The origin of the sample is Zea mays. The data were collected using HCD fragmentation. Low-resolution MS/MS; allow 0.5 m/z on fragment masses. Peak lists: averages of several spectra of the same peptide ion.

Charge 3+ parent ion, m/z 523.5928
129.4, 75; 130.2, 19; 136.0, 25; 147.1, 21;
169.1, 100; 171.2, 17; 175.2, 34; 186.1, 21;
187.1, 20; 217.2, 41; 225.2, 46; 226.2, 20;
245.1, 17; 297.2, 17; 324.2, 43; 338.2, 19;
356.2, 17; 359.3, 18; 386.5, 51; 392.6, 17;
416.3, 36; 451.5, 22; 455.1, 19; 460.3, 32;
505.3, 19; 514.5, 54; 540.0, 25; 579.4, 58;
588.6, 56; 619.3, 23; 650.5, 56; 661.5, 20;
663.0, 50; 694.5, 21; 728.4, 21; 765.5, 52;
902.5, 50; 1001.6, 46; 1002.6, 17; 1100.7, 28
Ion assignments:
m/z 175.2: y1 +R
m/z 359.3: y3 +PS
m/z 416.3: y4 +G
m/z 579.4: y5 +Y
m/z 650.5: y6 +A
m/z 765.5: y7 +D
m/z 902.5: y8 +H
m/z 1001.6: y9 +V
m/z 1100.7: y10 +V
m/z 619.3: y11(2+) +H
m/z 663.0: y12(2+) +S
m/z 728.4: y13(2+) +M
m/z 245.1: b2 +LM
m/z 460.3: b8(2+)
m/z 451.5: b8-18(2+)
m/z 217.2: a2
m/z 1002.6: y9 iso1
Best hit: LMSHVVHDAYGPSR, probability 0.99
PTMs: none | Formula: C68H105N21O20S | Calculated mass: 1567.7565 Da | Intensity explained: 45% | Cleavages seen: 12 of 13 | Order taken from the database: P12-S13